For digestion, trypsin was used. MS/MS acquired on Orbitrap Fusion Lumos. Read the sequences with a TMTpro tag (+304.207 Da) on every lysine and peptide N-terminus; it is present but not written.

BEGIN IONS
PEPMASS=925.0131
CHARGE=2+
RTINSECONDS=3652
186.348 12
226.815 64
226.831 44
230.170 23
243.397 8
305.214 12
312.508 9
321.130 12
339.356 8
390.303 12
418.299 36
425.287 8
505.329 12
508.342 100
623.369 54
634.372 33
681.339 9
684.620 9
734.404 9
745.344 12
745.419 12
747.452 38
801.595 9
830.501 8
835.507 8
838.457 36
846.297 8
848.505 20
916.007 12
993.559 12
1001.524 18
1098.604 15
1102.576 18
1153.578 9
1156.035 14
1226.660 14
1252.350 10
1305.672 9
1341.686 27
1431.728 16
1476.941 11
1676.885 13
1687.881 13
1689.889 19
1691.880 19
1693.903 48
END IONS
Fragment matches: 508.342: y_2; 623.369: y_3; 747.452: b_4; 838.457: y_5; 418.299: b_1; 634.372: b_3; 1341.686: b_9; 848.505: b_5; 1001.524: y_6; 1102.576: y_7; 1431.728: y_10; 1098.604: b_7; 1226.660: b_8; 505.329: b_2; 916.007: parent-H2O^2; 993.559: b_6-H2O; 390.303: a_1; 305.214: tag ion; 734.404: y_4-NH3; 830.501: b_5-H2O
ID: LSEITYSQN[+0.9840]GK
Assignment confidence: 99%
PTMs: deamidation on N9; Molecular formula: C69[13C]14H135N15[15N]4O27; Calculated monoisotopic mass: 1848.0126 Da; Mass error: -0.5 ppm; Precursor neutral mass: 1848.012 Da; Order not shown by the fragments: G10-K11